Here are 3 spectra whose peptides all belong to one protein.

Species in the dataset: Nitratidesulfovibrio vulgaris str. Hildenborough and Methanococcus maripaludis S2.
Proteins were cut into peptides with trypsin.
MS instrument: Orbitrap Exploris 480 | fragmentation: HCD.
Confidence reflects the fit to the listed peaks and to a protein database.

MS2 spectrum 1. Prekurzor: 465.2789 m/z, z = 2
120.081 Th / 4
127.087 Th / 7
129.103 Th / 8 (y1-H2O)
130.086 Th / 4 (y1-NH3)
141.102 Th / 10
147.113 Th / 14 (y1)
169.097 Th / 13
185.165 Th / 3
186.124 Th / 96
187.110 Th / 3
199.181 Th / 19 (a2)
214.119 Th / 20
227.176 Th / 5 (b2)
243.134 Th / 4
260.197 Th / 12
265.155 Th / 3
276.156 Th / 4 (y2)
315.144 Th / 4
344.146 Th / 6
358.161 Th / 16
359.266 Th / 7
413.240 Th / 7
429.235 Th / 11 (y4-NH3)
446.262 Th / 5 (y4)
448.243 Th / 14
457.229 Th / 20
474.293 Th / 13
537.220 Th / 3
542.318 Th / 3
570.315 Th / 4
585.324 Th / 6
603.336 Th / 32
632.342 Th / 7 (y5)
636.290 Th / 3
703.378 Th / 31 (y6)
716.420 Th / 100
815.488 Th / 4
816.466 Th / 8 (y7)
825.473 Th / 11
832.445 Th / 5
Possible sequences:
1. IIAWGIEK (prob. 0.90)
2. IIAWGLEK (prob. 0.05)
I/L variants: identical fragment masses.
Apparently also in the isolation window: NVLEDVIK (2+, m/z 465.27): b2 214.12, y2 260.20, y3 359.27, y4 474.29, y5 603.34, y6 716.42, y7 815.49

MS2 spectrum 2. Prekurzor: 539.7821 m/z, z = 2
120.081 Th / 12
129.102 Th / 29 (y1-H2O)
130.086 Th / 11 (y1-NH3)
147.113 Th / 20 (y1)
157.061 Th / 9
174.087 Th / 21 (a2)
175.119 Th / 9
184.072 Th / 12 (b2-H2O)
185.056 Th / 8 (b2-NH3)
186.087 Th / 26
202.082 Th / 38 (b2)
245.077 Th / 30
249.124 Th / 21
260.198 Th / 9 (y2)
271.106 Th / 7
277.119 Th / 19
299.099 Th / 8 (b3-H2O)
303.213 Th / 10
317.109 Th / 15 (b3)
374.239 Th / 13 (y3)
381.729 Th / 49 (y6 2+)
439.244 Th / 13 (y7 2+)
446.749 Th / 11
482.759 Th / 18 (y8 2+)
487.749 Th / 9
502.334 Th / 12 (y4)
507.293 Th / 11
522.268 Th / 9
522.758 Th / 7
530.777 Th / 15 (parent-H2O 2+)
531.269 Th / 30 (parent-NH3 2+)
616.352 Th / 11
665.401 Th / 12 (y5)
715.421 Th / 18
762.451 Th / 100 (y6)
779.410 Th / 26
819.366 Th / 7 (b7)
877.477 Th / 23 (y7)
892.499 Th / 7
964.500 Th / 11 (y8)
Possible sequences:
1. NSDPYKNLK (prob. 0.99)

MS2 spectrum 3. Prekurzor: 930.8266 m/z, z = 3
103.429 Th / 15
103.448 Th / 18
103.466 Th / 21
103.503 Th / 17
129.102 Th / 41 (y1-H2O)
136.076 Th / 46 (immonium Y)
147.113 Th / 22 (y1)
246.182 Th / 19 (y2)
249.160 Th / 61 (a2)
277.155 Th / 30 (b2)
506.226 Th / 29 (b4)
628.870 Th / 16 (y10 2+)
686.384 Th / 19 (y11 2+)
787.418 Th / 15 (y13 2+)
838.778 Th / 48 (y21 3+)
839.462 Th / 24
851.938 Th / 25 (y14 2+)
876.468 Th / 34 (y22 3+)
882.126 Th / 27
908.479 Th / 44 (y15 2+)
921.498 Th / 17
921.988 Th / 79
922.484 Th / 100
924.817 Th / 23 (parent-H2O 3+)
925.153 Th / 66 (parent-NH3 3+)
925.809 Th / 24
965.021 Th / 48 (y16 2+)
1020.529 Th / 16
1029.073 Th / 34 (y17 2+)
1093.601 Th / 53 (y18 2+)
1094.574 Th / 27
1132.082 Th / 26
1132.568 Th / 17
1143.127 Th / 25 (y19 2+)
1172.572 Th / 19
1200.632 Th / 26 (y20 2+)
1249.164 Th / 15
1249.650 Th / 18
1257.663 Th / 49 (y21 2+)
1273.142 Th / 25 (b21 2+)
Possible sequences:
1. YLNDVEKLLESDDELERLQNKVK (prob. 0.99)

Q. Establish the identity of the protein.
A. Damage-control phosphatase ARMT1-like metal-binding domain-containing protein (MMP1253, Q6LXU4, Methanococcus maripaludis).

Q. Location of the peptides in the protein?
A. IIAWGIEK (32-39), NSDPYKNLK (67-75), YLNDVEKLLESDDELERLQNKVK (85-107).

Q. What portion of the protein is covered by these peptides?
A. 40 of 299 residues (13%).